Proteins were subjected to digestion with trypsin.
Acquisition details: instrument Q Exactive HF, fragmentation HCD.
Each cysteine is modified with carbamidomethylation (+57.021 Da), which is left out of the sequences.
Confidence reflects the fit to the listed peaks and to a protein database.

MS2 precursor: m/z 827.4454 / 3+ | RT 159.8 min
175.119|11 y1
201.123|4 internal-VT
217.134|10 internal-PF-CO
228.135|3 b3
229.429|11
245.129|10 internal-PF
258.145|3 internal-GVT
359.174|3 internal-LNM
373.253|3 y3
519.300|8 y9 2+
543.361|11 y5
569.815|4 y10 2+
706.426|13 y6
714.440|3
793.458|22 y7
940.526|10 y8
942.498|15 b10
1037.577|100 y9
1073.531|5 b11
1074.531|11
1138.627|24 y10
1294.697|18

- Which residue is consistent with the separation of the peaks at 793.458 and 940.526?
  The distance between the peaks is 147.068, which fits the residue mass of phenylalanine (F), 147.068.

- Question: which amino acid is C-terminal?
  Arginine, R.

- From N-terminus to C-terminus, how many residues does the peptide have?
  24 residues long.

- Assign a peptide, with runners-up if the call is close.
  VGASESALLNMLGVTPFSYGLVVR [confident, 99%]